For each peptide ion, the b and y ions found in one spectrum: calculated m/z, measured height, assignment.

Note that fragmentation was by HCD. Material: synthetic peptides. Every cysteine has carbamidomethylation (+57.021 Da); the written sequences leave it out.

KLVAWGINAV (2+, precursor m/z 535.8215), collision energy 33
118.086 69 y1
189.123 66 y2
242.186 12 b2
303.166 20 y3
328.200 7 b6^2
341.255 51 b3
384.742 2 b7^2
412.292 46 b4
441.763 5 b8^2
473.272 2 y5
477.282 19 b9^2
598.371 58 b5
655.393 99 b6
659.351 3 y6
768.477 100 b7
882.520 97 b8
953.557 43 b9

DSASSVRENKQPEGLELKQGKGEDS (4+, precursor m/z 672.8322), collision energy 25
203.066 20 b2
481.251 20 y9^2
601.792 40 b11^2
743.873 100 y14^2
776.731 20 y21^3
805.742 60 y22^3
829.421 50 y23^3
864.413 20 b16^2
1074.517 10 b10

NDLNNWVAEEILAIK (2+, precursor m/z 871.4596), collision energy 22
147.113 20 y1
230.077 18 b2
260.197 16 y2
331.234 29 y3
343.161 35 b3
444.318 18 y4
457.204 20 b4
557.402 8 y5
571.247 21 b5
686.445 12 y6
700.383 3 y12^2
756.925 19 y13^2
814.438 3 y14^2
815.487 20 y7
856.395 22 b7
886.524 100 y8
927.432 4 b8
985.593 91 y9
1056.474 3 b9
1171.672 31 y10
1185.517 3 b10
1285.715 24 y11
1298.601 6 b11
1399.758 29 y12
1411.685 7 b12
1482.722 4 b13
1512.842 3 y13
1595.806 5 b14

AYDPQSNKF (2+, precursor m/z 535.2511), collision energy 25
166.086 7 y1
235.108 38 b2
294.181 3 y2
350.135 46 b3
360.687 28 y6^2
408.224 3 y3
418.201 20 y7^2
452.712 2 b8^2
495.256 10 y4
499.733 6 y8^2
575.246 3 b5
623.315 4 y5
662.278 2 b6
720.367 100 y6
776.321 3 b7
835.394 68 y7
904.416 3 b8
998.458 3 y8

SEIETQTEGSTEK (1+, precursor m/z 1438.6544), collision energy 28
459.209 19 b4
521.257 100 y5
560.256 12 b5
650.299 51 y6
751.347 75 y7
789.362 21 b7
879.405 22 y8
918.405 16 b8
975.427 12 b9
980.453 51 y9
1062.459 21 b10
1109.496 23 y10
1222.580 27 y11

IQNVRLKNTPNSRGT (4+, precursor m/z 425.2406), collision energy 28
242.150 4 b2
316.162 19 y6^2
356.549 1 b9^3
366.685 3 y7^2
420.220 9 y4
448.257 2 y12^3
455.261 3 b4
483.796 1 b8^2
486.271 34 y13^3
528.957 100 y14^3
534.263 10 y5
611.362 2 b5
622.347 1 y11^2
631.316 30 y6
671.881 2 y12^2
728.903 2 y13^2
732.363 3 y7
846.406 2 y8

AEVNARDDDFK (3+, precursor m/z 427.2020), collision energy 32
147.113 54 y1
201.087 41 b2
294.181 100 y2
409.208 7 y3
433.704 3 y7^2
490.725 14 y8^2
524.235 3 y4
540.259 38 y9^2
604.781 14 y10^2
639.262 2 y5
795.363 1 y6
866.400 3 y7
980.443 7 y8